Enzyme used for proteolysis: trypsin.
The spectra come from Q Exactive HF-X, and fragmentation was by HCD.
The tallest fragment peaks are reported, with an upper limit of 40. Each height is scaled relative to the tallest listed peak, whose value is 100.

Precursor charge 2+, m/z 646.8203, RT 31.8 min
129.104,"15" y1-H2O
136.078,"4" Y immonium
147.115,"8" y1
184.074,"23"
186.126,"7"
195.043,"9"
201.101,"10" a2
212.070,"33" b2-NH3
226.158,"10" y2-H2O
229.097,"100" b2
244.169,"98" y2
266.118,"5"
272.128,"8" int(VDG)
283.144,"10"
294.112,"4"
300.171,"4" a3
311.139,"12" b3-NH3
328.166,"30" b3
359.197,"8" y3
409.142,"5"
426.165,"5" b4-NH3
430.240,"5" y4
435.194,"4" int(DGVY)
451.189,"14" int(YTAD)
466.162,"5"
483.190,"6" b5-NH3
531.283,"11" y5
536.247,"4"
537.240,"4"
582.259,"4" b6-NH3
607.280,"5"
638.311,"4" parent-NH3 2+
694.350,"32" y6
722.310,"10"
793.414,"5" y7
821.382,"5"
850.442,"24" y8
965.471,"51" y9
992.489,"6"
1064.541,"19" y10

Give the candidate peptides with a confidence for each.
NNVDGVYTADPK, 99%

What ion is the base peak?
At m/z 229.097 the ion is b2, which denotes the first 2 residues (NN), charge 1+.

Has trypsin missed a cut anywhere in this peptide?
The peptide contains none.

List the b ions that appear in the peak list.
b2 and b3.

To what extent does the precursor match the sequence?
Calculation gives m/z 646.8095, hence an error of +16.7 ppm.